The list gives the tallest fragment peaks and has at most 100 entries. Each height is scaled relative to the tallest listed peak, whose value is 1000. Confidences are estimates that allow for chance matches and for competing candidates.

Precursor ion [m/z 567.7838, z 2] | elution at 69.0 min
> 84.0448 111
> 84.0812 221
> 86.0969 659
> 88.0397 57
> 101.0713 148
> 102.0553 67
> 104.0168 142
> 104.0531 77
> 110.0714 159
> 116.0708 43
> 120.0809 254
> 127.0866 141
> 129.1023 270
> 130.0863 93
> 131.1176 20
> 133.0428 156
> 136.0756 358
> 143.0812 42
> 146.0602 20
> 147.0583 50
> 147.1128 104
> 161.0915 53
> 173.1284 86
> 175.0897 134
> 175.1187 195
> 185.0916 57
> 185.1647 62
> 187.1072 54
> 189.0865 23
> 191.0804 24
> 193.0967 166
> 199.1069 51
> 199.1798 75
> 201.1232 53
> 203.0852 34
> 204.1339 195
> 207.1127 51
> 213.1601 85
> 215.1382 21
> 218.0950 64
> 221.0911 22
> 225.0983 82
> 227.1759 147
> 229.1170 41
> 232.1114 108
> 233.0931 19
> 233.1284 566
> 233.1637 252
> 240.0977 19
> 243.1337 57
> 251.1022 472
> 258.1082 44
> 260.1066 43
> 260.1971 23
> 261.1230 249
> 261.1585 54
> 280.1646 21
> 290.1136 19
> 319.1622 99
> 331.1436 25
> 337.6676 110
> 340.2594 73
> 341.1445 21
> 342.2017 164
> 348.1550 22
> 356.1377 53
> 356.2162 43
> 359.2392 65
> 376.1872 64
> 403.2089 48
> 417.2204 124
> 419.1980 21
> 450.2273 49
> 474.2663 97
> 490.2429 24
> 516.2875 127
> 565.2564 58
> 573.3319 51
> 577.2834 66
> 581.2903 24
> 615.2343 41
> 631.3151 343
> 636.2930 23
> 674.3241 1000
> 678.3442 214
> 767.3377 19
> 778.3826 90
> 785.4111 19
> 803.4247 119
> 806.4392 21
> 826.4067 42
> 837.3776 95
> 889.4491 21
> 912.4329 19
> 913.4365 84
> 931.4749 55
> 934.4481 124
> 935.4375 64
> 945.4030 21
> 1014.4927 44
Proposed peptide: LSPYPSSPMR - 0.99
PTMs: none
Calculated mass: 1133.5539 Da
Bond coverage: 7 of 9
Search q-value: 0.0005
Organism: Mus musculus
Order not shown by the fragments: L1-S2, P8-M9
What each peak is:
86.0969  L/I immonium
104.0531  M immonium
136.0756  Y immonium
173.1284  a2+
175.1187  y1+
201.1232  b2+
280.1646  b3-H2O+
337.6676  y6++
348.1550  int SPY
403.2089  y3+
419.1980  y7++
490.2429  y4+
577.2834  y5+
674.3241  y6+
837.3776  y7+
934.4481  y8+

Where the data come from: The sample was taken from Mus musculus. Sample details: material: whole brain lysate immunoprecipitate; treatment: anti-Gαo IP, GTPγS; dose: 100 µM nucleotide; extract: gel plug in-gel tryptic digest. The protease here was trypsin. Spectrometer: Q Exactive Plus.